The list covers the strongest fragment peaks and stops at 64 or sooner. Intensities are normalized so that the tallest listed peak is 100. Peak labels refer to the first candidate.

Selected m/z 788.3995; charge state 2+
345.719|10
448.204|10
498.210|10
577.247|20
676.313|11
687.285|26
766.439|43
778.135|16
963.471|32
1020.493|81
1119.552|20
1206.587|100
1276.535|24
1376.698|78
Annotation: 448.204 y3 +E[+57.0215]DK, 577.247 y4 +E, 676.313 y5 +V, 963.471 y8 +SSL, 1020.493 y9 +G, 1119.552 y10 +V, 1206.587 y11 +S, 1376.698 y13 +GL
Interpretation: AQGLSVGSSLVEE[+57.0215]DK - very weak; alternatively AQGLSVGSSLVEED[+57.0215]K - very weak; alternatively AQGLSVGSSLVEEDK[+57.0215] - very weak
Positional isomers that this scan does not fully resolve.

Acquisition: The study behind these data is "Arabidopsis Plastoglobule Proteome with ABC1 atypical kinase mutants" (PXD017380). Source species: Arabidopsis thaliana. Digestion of the proteins employed trypsin. Source instrument: Q Exactive.